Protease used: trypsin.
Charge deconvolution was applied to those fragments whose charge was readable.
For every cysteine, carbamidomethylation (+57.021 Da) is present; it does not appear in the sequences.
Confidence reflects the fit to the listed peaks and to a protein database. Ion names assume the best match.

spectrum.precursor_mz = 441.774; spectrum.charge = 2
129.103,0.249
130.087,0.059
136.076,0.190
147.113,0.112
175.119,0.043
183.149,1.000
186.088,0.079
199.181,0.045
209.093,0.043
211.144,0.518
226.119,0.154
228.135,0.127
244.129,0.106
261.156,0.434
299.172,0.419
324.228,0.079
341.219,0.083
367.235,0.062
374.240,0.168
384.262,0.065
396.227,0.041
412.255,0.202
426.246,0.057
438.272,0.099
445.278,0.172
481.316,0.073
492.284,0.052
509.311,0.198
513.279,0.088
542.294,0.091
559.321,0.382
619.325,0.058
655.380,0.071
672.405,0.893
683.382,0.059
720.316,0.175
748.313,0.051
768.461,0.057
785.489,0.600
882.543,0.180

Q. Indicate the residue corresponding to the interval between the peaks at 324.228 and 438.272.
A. The spacing comes out at 114.044. That corresponds to asparagine (N), residue mass 114.043.

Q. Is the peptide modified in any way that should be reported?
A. Negative.

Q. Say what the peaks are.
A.
147.11	y1
261.16	y2
374.24	y3
445.28	y4
559.32	y5
672.41	y6
785.49	y7
211.14	b2
324.23	b3
438.27	b4
509.31	b5
129.10	y1-18
130.09	y1-17
244.13	y2-17
542.29	y5-17
655.38	y6-17
768.46	y7-17
492.28	b5-17
183.15	a2
481.32	a5
882.54	precursor
186.09	int(NA)
228.14	int(IN)
299.17	int(INA)
341.22	int(LIN)
412.26	int(LINA)

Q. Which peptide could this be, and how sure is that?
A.
  PLINALNK, probability 0.98

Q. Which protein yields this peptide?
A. Leucine-rich PPR motif-containing protein, mitochondrial (LOC113497831, A0A7E5VYJ3, Trichoplusia ni), residues 521 to 528 (shared; other genes: 1).

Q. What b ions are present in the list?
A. b2, b3, b4 and b5.

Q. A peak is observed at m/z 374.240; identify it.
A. For m/z 374.240, the assignment is y3: the last 3 residues (LNK), charge 1+.